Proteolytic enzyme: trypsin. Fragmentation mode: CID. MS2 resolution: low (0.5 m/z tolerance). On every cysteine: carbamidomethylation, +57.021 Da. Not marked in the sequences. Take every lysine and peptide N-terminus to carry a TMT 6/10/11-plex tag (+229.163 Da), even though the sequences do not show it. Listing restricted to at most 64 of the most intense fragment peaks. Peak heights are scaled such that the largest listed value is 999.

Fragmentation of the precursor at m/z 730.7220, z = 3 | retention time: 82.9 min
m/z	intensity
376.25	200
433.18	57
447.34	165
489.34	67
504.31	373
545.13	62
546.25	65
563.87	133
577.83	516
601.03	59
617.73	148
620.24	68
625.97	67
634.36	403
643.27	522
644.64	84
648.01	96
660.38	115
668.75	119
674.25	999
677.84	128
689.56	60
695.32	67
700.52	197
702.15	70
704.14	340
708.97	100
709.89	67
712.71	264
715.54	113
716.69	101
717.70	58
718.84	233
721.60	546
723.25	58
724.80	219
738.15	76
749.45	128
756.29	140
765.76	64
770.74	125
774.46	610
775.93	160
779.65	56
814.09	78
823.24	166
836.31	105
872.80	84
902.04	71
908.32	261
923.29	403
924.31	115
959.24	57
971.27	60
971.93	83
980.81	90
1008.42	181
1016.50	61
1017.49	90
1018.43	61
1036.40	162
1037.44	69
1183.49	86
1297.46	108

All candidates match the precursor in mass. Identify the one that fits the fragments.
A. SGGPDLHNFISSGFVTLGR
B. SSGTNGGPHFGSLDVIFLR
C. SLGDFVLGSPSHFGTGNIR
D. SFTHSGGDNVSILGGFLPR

SGGPDLHNFISSGFVTLGR, labeled A. Ion types: b and y; matched: 20 for A, 2 for B, 5 for C and 7 for D.

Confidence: 0.99
Peak assignments:
545.13 y(5)
749.45 y(7)
836.31 y(8)
1036.40 y(10)
1183.49 y(11)
1297.46 y(12)
774.46 y(14)^2+
643.27 b(5)
756.29 b(6)
447.34 b(7)^2+
504.31 b(8)^2+
577.83 b(9)^2+
634.36 b(10)^2+
677.84 b(11)^2+
721.60 b(12)^2+
872.80 b(15)^2+
1008.42 b(18)^2+
708.97 y(13)-H2O^2+
738.15 b(6)-H2O
668.75 b(11)-H2O^2+
923.29 y(9) or b(16)^2+
724.80 precursor-H2O^3+
1037.44 y(10) M+1